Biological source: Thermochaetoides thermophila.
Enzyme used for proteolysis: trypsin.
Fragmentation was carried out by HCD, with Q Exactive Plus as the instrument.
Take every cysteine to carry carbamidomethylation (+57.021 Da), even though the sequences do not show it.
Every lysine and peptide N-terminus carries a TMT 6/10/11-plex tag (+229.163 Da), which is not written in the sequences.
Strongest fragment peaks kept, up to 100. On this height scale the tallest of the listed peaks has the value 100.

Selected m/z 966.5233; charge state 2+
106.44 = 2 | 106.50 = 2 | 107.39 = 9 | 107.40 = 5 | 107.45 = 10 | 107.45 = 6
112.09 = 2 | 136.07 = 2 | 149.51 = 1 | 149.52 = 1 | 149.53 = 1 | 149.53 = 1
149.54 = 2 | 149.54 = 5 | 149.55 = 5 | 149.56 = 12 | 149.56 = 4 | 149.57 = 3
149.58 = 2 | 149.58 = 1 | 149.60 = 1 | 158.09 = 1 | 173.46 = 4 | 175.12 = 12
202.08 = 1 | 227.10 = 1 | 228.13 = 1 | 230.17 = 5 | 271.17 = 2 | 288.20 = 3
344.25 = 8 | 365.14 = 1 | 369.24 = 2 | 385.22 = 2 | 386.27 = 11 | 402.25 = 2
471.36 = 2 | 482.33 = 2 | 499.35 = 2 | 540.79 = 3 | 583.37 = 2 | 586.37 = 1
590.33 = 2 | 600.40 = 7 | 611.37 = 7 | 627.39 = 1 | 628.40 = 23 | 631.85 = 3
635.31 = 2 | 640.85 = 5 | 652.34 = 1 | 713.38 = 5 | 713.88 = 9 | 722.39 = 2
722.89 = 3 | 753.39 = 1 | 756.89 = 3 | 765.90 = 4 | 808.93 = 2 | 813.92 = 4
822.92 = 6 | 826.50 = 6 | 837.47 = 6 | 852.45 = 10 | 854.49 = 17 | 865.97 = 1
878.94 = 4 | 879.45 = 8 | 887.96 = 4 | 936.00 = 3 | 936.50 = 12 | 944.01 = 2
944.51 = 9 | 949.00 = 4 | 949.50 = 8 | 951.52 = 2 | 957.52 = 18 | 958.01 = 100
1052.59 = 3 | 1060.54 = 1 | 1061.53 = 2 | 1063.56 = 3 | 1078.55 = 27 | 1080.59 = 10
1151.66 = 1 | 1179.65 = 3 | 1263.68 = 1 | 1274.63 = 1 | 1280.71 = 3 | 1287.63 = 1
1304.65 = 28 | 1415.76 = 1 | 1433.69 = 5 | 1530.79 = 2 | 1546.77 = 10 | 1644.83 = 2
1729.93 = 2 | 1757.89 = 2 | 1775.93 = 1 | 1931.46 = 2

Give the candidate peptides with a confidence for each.
  RIEPEPEVTYSNLR	almost certain

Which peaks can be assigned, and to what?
{"175.12": "y1", "288.20": "y2", "402.25": "y3", "652.34": "y5", "753.39": "y6", "852.45": "y7", "1078.55": "y9", "1304.65": "y11", "1433.69": "y12", "1546.77": "y13", "386.27": "b1", "499.35": "b2", "628.40": "b3", "854.49": "b5", "1080.59": "b7", "540.79": "b7++", "1179.65": "b8", "590.33": "b8++", "1280.71": "b9", "640.85": "b9++", "722.39": "b10++", "1530.79": "b11", "765.90": "b11++", "1644.83": "b12", "822.92": "b12++", "158.09": "y1-NH3", "271.17": "y2-NH3", "385.22": "y3-NH3", "635.31": "y5-NH3", "1060.54": "y9-H2O", "1061.53": "y9-NH3", "1287.63": "y11-NH3", "482.33": "b2-NH3", "611.37": "b3-NH3", "837.47": "b5-NH3", "1063.56": "b7-NH3", "1263.68": "b9-NH3", "631.85": "b9-H2O++", "713.38": "b10-H2O++", "713.88": "b10-NH3++", "756.89": "b11-H2O++", "813.92": "b12-H2O++", "471.36": "a2", "600.40": "a3", "826.50": "a5", "1052.59": "a7", "1151.66": "a8", "957.52": "p-H2O++", "958.01": "p-NH3++", "202.08": "internal SN", "227.10": "internal EP", "228.13": "internal NL", "365.14": "internal YSN", "112.09": "imm. R-NH3", "136.07": "imm. Y", "230.17": "cleaved tag", "722.89": "b10++ isotope"}

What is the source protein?
Glucanase (CTHT_0045780, G0S9G3, Chaetomium thermophilum), residues 392 to 405.